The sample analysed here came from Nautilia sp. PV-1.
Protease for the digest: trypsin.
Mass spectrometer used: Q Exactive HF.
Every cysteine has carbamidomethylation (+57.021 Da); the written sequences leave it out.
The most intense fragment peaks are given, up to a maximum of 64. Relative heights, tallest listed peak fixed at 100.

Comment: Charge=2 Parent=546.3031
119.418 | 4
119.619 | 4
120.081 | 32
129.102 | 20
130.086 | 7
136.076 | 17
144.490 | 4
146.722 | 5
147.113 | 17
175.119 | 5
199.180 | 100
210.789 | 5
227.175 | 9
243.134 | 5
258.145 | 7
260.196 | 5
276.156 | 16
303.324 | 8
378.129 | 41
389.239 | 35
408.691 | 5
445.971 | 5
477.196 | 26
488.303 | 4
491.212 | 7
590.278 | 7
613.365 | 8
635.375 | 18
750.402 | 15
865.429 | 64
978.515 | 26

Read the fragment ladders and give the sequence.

In neutral form, the 2+ precursor at m/z 546.3031 has a mass of 1090.592 Da.

Beginning at water plus a proton (19.018), read the y ions from the C-terminus:
y1 147.113: +128.095 = K
y2 276.156: +129.043 = E
y3 389.239: +113.083 = L/I
y4 488.303: +99.064 = V
y5 635.375: +147.072 = F
y6 750.402: +115.027 = D
y7 865.429: +115.027 = D
y8 978.515: +113.086 = L/I
Step from the final y ion to the whole peptide (MH+): 113.08 = L/I

The peptide that matches is LLDDFVIEK, with a calculated mass of 1090.591 Da. The ladders do not distinguish L from I.

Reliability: 0.99
Peak identities: a2 199.180; y7 865.429; DDF internal 378.129; y3 389.239; F immonium 120.081; DDFV internal 477.196; y8 978.515; y1-H2O 129.102; y5 635.375; y1 147.113; y2 276.156; y6 750.402; b2 227.175; LDDF internal 491.212; y2-H2O 258.145; y1-NH3 130.086; IE internal 243.134; y4 488.303